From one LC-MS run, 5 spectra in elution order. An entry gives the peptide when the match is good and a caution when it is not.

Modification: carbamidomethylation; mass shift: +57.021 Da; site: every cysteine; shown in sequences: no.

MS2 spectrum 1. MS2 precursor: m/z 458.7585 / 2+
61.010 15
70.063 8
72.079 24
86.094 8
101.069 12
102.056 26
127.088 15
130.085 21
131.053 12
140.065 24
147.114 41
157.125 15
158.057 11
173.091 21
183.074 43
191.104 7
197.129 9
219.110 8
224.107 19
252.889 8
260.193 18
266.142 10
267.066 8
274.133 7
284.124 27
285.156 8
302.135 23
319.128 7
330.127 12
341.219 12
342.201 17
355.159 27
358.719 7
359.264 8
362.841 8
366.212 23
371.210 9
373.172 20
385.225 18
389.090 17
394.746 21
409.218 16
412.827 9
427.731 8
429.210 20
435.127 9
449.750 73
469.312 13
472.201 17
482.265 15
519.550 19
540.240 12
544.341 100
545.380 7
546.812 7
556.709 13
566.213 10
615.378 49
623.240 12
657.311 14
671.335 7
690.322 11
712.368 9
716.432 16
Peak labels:
* 147.11 = y1 +K
* 260.19 = y2 +I
* 359.26 = y3 +V
* 544.34 = y5 +GQ
* 615.38 = y6 +A
* 716.43 = y7 +T
* 358.72 = y7++
* 302.14 = b3 +[Formyl]-TAT
* 373.17 = b4 +A
* 657.31 = b7 +GQV
* 130.09 = y1-NH3
* 469.31 = y4-H2O
* 385.23 = y8-H2O++
* 183.07 = b2-H2O
* 284.12 = b3-H2O
* 355.16 = b4-H2O
* 540.24 = b6-H2O
* 102.06 = a1
* 173.09 = a2
* 449.75 = precursor-H2O++
* 285.16 = int. GQV
* 341.22 = int. QVI
* 72.08 = imm. V
* 86.09 = imm. L/I
Ranking:
1. [Formyl]-TATAGQVIK - 90%
Formula: C39H69N11O14 | Precursor mass error: -0.1 ppm | Backbone bonds with an ion: 6 of 8 | Protein: Alcohol dehydrogenase 1 (L484_000865, W9SL73)

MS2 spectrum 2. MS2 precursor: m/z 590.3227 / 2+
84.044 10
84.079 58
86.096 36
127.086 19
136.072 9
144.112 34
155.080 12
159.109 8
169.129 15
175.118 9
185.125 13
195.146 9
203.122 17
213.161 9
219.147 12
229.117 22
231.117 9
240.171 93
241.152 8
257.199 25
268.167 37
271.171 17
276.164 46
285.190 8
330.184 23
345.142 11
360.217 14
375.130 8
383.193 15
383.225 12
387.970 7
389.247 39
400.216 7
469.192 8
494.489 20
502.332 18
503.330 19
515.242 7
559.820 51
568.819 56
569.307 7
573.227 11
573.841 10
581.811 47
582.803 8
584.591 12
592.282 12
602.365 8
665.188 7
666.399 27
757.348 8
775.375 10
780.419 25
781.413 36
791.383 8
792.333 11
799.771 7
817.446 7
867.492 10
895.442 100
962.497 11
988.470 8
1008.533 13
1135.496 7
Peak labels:
* 175.12 = y1 +R
* 276.16 = y2 +T
* 389.25 = y3 +L
* 502.33 = y4 +L
* 780.42 = y6 +DY
* 895.44 = y7 +D
* 1008.53 = y8 +L
* 285.19 = b2 +K[Carbamyl]L
* 400.22 = b3 +D
* 515.24 = b4 +D
* 791.38 = b6 +YL
* 268.17 = b2-NH3
* 383.19 = b3-NH3
* 144.11 = a1
* 86.10 = imm. L/I
Ranking:
1. K[Carbamyl]LDDYLLTR - 85%
Formula: C52H86N14O17 | Precursor mass error: +1.1 ppm | Backbone bonds with an ion: 8 of 8 | Protein: Elongation factor 1-delta (L484_005497, W9RY62)

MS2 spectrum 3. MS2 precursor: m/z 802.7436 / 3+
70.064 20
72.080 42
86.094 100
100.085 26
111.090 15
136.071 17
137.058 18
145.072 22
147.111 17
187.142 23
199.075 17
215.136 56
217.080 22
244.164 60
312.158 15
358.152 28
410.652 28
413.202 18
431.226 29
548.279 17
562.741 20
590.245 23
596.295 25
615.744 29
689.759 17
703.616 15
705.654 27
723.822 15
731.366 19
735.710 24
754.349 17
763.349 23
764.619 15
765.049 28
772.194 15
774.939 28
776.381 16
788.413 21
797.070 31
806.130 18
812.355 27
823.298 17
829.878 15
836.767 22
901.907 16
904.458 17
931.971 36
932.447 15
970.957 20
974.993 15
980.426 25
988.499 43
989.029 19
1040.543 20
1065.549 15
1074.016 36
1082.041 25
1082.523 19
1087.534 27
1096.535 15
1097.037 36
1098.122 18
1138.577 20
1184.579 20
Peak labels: no ion series assigned
Ranking: no confident match

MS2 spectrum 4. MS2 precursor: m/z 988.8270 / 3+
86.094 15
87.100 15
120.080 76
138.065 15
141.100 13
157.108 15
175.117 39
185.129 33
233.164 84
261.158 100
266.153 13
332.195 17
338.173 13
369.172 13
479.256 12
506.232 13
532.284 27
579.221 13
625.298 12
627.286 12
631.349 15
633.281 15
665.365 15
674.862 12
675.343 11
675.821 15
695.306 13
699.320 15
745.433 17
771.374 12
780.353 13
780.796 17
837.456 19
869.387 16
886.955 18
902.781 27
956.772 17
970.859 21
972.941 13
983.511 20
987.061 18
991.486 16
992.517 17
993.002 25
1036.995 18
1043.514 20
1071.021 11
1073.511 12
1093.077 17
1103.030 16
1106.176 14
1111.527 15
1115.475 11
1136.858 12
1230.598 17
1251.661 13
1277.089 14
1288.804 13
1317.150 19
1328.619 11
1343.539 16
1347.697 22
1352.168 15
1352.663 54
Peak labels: no ion series assigned
Ranking: none found

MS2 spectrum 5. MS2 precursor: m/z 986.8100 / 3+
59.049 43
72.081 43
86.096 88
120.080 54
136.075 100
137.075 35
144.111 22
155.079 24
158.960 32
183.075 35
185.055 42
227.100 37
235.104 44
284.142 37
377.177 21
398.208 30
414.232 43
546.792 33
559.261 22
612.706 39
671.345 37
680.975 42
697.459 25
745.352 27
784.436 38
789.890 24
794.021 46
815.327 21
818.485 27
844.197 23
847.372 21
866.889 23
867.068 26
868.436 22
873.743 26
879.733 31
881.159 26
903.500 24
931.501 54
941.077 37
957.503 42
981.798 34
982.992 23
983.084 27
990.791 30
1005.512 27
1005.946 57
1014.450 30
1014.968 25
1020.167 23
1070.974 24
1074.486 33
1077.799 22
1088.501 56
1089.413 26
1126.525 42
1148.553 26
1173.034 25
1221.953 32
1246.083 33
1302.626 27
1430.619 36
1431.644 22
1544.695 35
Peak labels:
* 1544.70 = y12
* 1014.45 = y17++
* 414.23 = b3 +K[Carbamyl]EI
* 784.44 = b6 +ALW
* 931.50 = b7 +F
* 1005.95 = y17-NH3++
* 144.11 = a1
* 72.08 = imm. V
* 86.10 = imm. L/I
* 120.08 = imm. F
* 136.08 = imm. Y
Ranking:
1. K[Carbamyl]EIALWFPEGTVNWQSNAHPWIYE - 30%

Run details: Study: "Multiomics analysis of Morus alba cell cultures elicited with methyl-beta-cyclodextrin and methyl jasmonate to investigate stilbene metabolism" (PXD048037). Origin (species): Morus alba. Protease for the digest: trypsin. Tandem mass spectra were obtained on 6550 iFunnel Q-TOF LC/MS by means of CID fragmentation.